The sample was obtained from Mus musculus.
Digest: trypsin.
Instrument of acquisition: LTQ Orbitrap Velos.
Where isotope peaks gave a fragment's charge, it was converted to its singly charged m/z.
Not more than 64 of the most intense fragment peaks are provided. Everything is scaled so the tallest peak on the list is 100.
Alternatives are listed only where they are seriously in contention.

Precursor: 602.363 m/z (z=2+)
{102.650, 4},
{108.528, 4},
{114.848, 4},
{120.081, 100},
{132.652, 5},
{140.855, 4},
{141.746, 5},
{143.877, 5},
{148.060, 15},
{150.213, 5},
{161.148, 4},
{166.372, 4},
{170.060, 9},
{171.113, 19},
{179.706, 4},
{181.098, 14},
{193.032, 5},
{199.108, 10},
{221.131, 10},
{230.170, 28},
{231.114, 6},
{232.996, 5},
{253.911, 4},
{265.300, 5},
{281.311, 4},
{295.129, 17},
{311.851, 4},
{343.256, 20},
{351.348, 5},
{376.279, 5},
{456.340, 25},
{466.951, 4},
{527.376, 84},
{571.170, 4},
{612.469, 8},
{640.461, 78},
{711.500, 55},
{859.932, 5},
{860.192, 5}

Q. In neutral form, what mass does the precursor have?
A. In daltons, 1202.711, from (m/z − 1.00728) × 2.

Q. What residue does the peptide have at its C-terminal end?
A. Glutamate, written E.

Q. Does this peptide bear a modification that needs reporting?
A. The answer is yes: a TMT 6/10/11-plex tag on the N-terminus.

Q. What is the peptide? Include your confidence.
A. [+229.1629]-ILALAPTFE
Conf.: almost certain

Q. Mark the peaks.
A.
148.060: y1
295.129: y2
343.256: b1
456.340: b2
527.376: b3
640.461: b4
711.500: b5
612.469: a4
171.113: internal-PT-CO
181.098: internal-PT-H2O
199.108: internal-PT
120.081: immonium F
230.170: cleaved tag

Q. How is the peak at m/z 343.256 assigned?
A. That's b1 at m/z 343.256, in other words the first residue (I), charge 1+.